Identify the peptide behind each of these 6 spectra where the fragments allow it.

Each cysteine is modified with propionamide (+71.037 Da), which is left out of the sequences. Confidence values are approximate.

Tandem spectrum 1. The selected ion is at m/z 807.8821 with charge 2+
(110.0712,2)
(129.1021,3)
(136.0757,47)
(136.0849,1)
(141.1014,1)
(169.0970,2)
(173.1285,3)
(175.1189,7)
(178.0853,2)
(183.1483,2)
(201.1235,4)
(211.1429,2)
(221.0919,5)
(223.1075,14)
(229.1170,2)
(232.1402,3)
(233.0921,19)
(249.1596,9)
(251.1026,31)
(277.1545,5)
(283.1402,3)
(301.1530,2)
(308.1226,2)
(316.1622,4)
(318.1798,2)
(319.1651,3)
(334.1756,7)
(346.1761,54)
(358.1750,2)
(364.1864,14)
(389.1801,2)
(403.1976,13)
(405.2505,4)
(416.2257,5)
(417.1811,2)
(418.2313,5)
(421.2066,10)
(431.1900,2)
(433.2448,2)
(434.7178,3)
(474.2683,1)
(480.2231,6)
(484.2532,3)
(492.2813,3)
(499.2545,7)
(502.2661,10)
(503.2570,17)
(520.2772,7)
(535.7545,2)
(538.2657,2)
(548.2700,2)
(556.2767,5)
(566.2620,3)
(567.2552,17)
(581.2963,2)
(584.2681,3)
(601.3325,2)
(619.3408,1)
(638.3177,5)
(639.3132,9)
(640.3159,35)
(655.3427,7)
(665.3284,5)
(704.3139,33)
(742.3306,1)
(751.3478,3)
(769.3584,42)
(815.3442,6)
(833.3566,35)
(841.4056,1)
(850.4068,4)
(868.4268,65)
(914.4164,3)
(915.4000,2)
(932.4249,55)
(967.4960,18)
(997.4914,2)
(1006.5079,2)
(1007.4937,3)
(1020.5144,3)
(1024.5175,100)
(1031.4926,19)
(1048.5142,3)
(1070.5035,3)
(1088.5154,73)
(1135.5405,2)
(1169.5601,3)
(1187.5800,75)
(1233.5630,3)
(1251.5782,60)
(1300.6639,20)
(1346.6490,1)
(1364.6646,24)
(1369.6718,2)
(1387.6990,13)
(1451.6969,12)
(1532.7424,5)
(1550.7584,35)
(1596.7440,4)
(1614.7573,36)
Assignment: YSLYGVVEHSGTM[Oxidation]R
Match confidence: 99%
Calculated monoisotopic mass: 1613.7508 Da
Mass error: -0.7 ppm
Taxon: Homo sapiens
Peaks accounted for: {"110.0712": "immonium H", "136.0757": "immonium Y", "173.1285": "int SL-CO", "175.1189": "y1", "201.1235": "int SL", "221.0919": "int YG", "223.1075": "a2", "229.1170": "int VE", "233.0921": "b2-H2O", "249.1596": "int LY-CO", "251.1026": "b2", "277.1545": "int LY", "334.1756": "int LYG", "346.1761": "b3-H2O", "364.1864": "b3", "416.2257": "y4-CH4SO", "417.1811": "y7^2", "421.2066": "int SLYG", "433.2448": "int LYGV", "480.2231": "y4", "503.2570": "y5-CH4SO", "535.7545": "y10-H2O^2", "556.2767": "a5", "566.2620": "b5-H2O", "567.2552": "y5", "584.2681": "b5", "640.3159": "y6-CH4SO", "665.3284": "b6-H2O", "704.3139": "y6", "769.3584": "y7-CH4SO", "815.3442": "y7-H2O", "833.3566": "y7", "868.4268": "y8-CH4SO", "914.4164": "y8-H2O", "915.4000": "y8-NH3", "932.4249": "y8", "967.4960": "y9-CH4SO", "1020.5144": "a9", "1024.5175": "y10-CH4SO", "1031.4926": "y9", "1048.5142": "b9", "1070.5035": "y10-H2O", "1088.5154": "y10", "1135.5405": "b10", "1187.5800": "y11-CH4SO", "1233.5630": "y11-H2O", "1251.5782": "y11", "1300.6639": "y12-CH4SO", "1346.6490": "y12-H2O", "1364.6646": "y12", "1387.6990": "y13-CH4SO", "1451.6969": "y13", "1614.7573": "precursor"}

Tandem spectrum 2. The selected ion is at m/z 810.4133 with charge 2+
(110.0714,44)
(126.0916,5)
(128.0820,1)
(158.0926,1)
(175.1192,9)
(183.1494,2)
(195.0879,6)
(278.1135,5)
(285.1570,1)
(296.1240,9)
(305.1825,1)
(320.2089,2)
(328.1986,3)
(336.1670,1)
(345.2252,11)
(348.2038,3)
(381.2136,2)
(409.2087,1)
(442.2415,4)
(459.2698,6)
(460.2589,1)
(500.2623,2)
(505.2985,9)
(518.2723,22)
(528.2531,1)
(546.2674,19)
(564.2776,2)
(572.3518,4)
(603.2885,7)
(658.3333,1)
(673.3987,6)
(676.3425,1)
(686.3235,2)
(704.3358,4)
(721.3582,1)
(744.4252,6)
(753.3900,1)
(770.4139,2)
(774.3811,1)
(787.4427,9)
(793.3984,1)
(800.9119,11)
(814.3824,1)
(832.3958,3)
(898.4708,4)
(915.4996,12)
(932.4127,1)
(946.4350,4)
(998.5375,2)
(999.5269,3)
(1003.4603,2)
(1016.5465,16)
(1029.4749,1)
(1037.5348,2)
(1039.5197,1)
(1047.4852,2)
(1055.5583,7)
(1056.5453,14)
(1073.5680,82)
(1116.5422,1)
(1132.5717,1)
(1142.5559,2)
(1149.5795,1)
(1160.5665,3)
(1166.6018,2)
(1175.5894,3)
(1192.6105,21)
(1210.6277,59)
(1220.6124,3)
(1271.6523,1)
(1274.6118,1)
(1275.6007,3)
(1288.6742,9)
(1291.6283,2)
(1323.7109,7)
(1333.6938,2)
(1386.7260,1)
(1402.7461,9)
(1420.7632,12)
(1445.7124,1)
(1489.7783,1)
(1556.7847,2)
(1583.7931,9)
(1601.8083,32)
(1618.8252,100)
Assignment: EVVCTTQNTPTVKK as its M+1 isotope
Match confidence: 80%
Peaks accounted for: {"328.1986": "b3", "500.2623": "y9-NH3^2", "572.3518": "y5", "603.2885": "b5", "673.3987": "y6", "686.3235": "b6-H2O", "704.3358": "b6", "770.4139": "y7-NH3", "787.4427": "y7", "800.9119": "precursor-H2O^2", "814.3824": "b7-H2O", "832.3958": "b7", "898.4708": "y8-NH3", "915.4996": "y8", "946.4350": "b8", "998.5375": "y9-H2O", "999.5269": "y9-NH3", "1016.5465": "y9", "1029.4749": "b9-H2O", "1047.4852": "b9", "1274.6118": "y11-NH3", "1275.6007": "y11-NH3 M+1", "1291.6283": "y11", "1489.7783": "y13", "1618.8252": "precursor"}

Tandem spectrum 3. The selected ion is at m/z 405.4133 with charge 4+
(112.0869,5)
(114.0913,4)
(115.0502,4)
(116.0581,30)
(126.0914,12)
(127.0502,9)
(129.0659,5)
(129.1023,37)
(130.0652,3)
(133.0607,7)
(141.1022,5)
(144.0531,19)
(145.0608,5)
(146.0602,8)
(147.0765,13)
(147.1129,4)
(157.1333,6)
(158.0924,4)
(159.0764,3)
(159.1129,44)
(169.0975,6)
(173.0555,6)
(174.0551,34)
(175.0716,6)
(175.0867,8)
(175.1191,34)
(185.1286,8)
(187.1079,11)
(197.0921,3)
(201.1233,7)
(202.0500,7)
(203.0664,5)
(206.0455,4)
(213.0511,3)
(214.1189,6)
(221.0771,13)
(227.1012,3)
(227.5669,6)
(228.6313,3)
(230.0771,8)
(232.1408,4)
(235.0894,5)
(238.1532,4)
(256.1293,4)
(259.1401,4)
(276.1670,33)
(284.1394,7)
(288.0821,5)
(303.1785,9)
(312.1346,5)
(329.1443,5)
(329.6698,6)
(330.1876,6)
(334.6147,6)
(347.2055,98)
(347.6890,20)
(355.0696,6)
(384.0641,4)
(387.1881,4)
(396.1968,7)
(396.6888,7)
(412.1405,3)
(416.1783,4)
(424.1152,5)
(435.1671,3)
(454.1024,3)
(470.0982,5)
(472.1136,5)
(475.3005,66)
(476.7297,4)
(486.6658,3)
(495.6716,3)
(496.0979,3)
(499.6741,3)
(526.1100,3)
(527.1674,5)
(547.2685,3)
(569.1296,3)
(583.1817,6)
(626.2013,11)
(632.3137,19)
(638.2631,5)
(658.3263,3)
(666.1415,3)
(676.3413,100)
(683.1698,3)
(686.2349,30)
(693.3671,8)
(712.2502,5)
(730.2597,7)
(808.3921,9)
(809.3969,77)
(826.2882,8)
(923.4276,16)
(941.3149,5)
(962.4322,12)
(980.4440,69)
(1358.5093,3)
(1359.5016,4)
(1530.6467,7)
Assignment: no confident match

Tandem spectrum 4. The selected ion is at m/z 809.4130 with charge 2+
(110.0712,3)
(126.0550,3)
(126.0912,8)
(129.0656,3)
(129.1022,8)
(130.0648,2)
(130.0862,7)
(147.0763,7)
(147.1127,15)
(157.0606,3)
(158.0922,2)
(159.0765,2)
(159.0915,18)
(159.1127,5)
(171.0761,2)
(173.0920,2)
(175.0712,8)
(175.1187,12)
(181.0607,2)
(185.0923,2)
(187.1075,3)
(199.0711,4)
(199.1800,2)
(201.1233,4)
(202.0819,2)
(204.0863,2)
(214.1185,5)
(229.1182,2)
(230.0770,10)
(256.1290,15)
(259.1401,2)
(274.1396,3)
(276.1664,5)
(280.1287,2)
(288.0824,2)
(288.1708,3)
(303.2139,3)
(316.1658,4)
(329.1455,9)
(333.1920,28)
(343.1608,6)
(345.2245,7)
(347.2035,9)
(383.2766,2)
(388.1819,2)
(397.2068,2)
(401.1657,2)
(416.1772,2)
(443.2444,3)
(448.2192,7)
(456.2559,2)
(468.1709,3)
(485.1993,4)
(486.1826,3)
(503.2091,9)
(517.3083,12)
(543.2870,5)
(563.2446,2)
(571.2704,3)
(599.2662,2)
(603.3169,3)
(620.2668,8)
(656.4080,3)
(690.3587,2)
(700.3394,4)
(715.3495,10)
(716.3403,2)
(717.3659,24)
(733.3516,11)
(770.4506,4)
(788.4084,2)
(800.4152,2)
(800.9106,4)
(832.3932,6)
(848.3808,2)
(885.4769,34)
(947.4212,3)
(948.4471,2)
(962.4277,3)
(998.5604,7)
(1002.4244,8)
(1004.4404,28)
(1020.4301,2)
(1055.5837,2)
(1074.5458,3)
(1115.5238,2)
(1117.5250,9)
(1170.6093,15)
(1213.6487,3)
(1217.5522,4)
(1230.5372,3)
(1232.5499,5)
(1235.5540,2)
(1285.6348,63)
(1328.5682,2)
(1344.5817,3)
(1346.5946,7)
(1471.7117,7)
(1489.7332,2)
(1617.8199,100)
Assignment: LLRSSVNDIGDDWK
Match confidence: 99%
Calculated monoisotopic mass: 1616.8158 Da
Mass error: -2.7 ppm
Taxon: Gallus gallus
Peaks accounted for: {"129.1022": "y1-H2O", "130.0862": "y1-NH3", "147.1127": "y1", "159.0915": "immonium W", "199.1800": "a2", "256.1290": "int SSV-H2O", "274.1396": "int SSV", "288.0824": "int GDD", "316.1658": "y2-NH3", "329.1455": "int VND", "333.1920": "y2", "343.1608": "int NDI", "383.2766": "b3", "388.1819": "int SSVN", "401.1657": "int DIGD", "416.1772": "y7-NH3^2", "443.2444": "b8^2", "448.2192": "y3", "563.2446": "y4", "620.2668": "y5", "656.4080": "b6", "733.3516": "y6", "770.4506": "b7", "800.4152": "precursor-H2O^2", "800.9106": "precursor-H2O^2 M+1", "848.3808": "y7", "885.4769": "b8", "962.4277": "y8", "998.5604": "b9", "1055.5837": "b10", "1170.6093": "b11", "1217.5522": "y11-H2O", "1235.5540": "y11", "1285.6348": "b12", "1471.7117": "b13", "1617.8199": "precursor"}

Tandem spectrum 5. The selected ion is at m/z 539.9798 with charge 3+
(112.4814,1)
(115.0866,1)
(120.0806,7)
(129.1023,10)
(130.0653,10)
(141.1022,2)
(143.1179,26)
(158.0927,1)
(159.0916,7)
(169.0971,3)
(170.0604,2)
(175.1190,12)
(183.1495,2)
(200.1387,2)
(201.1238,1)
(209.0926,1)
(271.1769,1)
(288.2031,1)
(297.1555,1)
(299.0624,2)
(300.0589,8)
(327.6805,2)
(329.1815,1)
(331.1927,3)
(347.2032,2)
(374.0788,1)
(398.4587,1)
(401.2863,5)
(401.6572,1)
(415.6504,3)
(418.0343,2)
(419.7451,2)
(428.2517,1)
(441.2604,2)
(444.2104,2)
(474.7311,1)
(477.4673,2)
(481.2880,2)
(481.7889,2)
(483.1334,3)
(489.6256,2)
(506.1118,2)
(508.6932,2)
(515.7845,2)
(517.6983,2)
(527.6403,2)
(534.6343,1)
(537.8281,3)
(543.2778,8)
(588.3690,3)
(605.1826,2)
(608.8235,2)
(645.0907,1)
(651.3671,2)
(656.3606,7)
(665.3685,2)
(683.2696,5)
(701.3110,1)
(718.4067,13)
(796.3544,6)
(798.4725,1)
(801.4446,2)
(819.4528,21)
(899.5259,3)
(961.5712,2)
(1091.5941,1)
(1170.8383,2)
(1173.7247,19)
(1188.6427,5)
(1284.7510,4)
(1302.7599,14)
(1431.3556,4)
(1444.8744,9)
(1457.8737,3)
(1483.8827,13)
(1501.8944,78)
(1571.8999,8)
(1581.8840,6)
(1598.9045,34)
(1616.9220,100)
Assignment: LRNIERICFLLR as its M+1 isotope
Match confidence: 30%
Could also be: DITNVSLYPVVKIR as its M+1 isotope, 30%
Peaks accounted for, assuming the first: {"120.0806": "immonium F", "158.0927": "y1-NH3", "175.1190": "y1", "271.1769": "y2-NH3", "288.2031": "y2", "401.2863": "y3", "608.8235": "b9^2", "656.3606": "b10-H2O^2", "665.3685": "b10^2", "1616.9220": "precursor"}

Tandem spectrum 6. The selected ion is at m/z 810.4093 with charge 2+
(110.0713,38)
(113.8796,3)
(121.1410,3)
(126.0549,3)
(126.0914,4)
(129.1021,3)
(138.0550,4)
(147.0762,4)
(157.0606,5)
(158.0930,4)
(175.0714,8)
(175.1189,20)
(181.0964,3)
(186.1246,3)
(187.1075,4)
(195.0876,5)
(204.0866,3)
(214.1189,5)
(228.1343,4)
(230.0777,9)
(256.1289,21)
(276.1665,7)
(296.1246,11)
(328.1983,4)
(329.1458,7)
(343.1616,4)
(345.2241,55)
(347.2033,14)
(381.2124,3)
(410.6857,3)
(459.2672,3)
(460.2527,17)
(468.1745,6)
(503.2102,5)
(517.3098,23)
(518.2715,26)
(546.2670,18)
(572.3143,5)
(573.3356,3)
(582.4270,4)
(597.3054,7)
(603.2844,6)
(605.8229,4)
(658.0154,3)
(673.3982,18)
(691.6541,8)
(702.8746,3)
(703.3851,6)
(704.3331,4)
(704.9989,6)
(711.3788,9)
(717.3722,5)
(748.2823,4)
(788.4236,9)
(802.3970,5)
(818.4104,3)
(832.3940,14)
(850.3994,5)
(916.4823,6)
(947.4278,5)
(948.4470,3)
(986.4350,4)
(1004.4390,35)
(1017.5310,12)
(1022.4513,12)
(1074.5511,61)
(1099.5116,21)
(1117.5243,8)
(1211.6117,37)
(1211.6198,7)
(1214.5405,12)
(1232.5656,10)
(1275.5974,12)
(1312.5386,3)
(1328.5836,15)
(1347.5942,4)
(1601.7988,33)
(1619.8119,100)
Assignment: EVVCTTQN[Deamidated]TPTVKK
Match confidence: 25%
Peaks accounted for: {"129.1021": "y1-H2O", "328.1983": "b3", "603.2844": "b5", "673.3982": "y6", "704.3331": "b6", "788.4236": "y7", "832.3940": "b7", "916.4823": "y8", "947.4278": "b8", "948.4470": "b8 M+1", "1017.5310": "y9", "1275.5974": "y11-NH3", "1328.5836": "b12-NH3"}

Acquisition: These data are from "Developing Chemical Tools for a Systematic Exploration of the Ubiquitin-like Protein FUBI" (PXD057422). The material is from Homo sapiens. Recorded for this sample: strain: HEK293T; material: cell lysate pulldown; extract: neutravidin affinity pulldown. enzyme=trypsin. Measurements were performed with Orbitrap Exploris 480 as the instrument. Fragment peaks have been charge-reduced to 1+ wherever their charge could be determined.